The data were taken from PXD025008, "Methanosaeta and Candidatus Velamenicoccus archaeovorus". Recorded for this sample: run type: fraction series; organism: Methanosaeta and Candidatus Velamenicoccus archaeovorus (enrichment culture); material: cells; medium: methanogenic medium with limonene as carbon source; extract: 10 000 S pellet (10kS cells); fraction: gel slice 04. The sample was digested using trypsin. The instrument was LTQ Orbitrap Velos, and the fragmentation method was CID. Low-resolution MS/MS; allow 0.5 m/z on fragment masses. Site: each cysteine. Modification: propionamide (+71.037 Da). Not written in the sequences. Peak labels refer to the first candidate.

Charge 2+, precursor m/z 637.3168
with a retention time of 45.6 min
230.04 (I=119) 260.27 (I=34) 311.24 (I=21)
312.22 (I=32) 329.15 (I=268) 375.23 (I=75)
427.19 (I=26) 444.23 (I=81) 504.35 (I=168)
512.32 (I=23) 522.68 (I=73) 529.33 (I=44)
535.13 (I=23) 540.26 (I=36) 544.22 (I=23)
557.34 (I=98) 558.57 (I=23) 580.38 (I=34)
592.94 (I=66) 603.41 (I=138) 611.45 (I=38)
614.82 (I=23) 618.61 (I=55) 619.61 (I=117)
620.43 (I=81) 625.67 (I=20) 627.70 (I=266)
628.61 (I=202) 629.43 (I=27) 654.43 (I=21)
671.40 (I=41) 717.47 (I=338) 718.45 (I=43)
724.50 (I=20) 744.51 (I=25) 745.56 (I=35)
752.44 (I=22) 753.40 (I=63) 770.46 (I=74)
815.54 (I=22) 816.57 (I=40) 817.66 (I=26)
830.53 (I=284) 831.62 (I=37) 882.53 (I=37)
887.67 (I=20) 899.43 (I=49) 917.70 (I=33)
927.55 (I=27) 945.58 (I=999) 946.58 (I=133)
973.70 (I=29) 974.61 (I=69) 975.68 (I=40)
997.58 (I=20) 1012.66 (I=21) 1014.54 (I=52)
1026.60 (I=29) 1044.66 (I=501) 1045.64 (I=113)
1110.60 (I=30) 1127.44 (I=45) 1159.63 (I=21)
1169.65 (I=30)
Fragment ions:
260.27: y2
375.23: y3
504.35: y4
603.41: y5
717.47: y6
830.53: y7
945.58: y8
1044.66: y9
1159.63: y10
580.38: y10++
230.04: b2
329.15: b3
444.23: b4
557.34: b5
671.40: b6
770.46: b7
899.43: b8
1014.54: b9
927.55: y8-H2O
1026.60: y9-H2O
311.24: b3-H2O
312.22: b3-NH3
427.19: b4-NH3
540.26: b5-NH3
654.43: b6-NH3
752.44: b7-H2O
753.40: b7-NH3
882.53: b8-NH3
997.58: b9-NH3
1110.60: b10-NH3
529.33: a5
718.45: y6 isotope
831.62: y7 isotope
946.58: y8 isotope
1045.64: y9 isotope
Leading candidate: NDVDLNVEDLK - near certain, 99%
Mods: none | Elemental formula: C53H88N14O22 | Theoretical neutral mass: 1272.6198 Da | Explained intensity: 73% | Bonds covered: 9 of 10 | Measured neutral mass: 1272.619 Da